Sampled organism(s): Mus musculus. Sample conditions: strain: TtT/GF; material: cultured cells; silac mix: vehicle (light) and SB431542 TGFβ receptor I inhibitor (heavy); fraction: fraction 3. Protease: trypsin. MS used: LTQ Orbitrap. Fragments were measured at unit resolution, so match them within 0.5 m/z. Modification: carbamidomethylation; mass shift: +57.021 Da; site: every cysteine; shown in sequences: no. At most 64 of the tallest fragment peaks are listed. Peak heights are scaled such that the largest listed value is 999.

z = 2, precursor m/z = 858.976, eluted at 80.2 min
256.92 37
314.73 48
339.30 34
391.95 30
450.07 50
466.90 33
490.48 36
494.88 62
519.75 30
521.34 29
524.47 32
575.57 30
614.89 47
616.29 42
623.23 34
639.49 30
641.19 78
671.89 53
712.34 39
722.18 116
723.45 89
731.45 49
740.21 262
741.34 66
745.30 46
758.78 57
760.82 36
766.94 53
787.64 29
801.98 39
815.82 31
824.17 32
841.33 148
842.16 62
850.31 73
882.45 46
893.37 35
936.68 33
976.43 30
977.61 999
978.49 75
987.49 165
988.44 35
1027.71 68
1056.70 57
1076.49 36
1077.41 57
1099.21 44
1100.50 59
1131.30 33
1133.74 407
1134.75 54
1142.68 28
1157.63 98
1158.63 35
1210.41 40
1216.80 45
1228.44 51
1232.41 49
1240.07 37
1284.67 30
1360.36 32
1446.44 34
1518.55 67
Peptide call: EVAGQVGVPLQDLMVR[+6.0201] (prob. 0.99)
PTMs: a heavy SILAC label on R16; Bond coverage: 3 of 15; Observed mass: 1715.937 Da
Fragment ions: y8+ = 977.61; y9+ = 1076.49; y10+ = 1133.74; b7+ = 641.19; b8+ = 740.21; b7-H2O+ = 623.23; b8-H2O+ = 722.18; b8-NH3+ = 723.45; b15-H2O+ = 1518.55; b8+ M+1 = 741.34; y8+ M+1 = 978.49; y10+ M+1 = 1134.75